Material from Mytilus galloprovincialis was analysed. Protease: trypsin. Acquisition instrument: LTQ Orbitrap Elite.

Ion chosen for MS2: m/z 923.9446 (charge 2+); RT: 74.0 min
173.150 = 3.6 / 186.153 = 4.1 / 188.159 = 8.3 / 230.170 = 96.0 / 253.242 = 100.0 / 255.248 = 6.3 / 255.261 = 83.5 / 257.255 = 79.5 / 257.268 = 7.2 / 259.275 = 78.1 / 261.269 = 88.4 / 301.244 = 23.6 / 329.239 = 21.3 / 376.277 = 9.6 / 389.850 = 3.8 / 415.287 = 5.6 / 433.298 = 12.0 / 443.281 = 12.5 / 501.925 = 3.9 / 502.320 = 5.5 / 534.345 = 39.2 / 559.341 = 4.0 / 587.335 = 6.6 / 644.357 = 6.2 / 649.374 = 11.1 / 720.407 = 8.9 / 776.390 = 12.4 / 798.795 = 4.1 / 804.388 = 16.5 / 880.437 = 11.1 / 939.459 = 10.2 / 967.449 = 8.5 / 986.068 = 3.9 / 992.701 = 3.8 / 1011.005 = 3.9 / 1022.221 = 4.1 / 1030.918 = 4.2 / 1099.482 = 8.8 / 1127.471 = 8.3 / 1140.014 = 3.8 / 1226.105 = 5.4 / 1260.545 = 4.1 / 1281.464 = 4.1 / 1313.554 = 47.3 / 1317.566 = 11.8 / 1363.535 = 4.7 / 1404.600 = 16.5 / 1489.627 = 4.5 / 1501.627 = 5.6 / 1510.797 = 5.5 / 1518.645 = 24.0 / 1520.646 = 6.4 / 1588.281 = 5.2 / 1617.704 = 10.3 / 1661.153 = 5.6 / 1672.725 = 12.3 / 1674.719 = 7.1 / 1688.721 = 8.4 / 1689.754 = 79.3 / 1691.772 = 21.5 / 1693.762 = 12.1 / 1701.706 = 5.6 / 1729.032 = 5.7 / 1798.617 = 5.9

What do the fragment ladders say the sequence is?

Precursor (2+) at m/z 923.9446: neutral mass 1845.875 Da.

y ions: C-terminus first, starting mass water plus a proton (19.018):
y1 376.277: +357.259 = K(+229.16)
y2 433.298: +57.021 = G
y3 534.345: +101.047 = T
y4 649.374: +115.029 = D
y5 720.407: +71.033 = A
y6 880.437: +160.030 = C(+57.02)
y 1260.545: +380.108 = unidentified residues
y 1317.566: +57.021 = G
y 1404.600: +87.034 = S
y 1518.645: +114.045 = N
From: last y ion; to: whole peptide (MH+); difference: 328.24 = V with the terminal +229.16

b series, N-terminal residue first, counted from a proton (1.007):
b1 329.239: +328.232 = V with the terminal +229.16
b2 443.281: +114.042 = N
b4 587.335: +144.054 = possibly G + S
b5 644.357: +57.022 = G
b6 804.388: +160.031 = C(+57.02)
b7 967.449: +163.061 = Y
b8 1127.471: +160.022 = C(+57.02)
b 1313.554: +186.083 = possibly W, or A + D, or E + G, or S + V
Step from the last b ion to MH+ less water: 515.32 = unidentified residues

Match = (tmt)-VNSGGC(cam)YC(cam)ADTGK(tmt), mass (calc.) = 1845.876 Da.

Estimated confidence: very strong
Peak assignments:
m/z 230.170: cleaved tag
m/z 301.244: a1
m/z 329.239: b1
m/z 376.277: y1
m/z 415.287: a2
m/z 433.298: y2
m/z 443.281: b2
m/z 502.320: a3
m/z 534.345: y3
m/z 559.341: a4
m/z 587.335: b4
m/z 644.357: b5
m/z 649.374: y4
m/z 720.407: y5
m/z 776.390: a6
m/z 804.388: b6
m/z 880.437: y6
m/z 939.459: a7
m/z 967.449: b7
m/z 1099.482: a8
m/z 1127.471: b8
m/z 1260.545: y9
m/z 1313.554: b10
m/z 1317.566: y10
m/z 1404.600: y11
m/z 1501.627: y12-NH3
m/z 1518.645: y12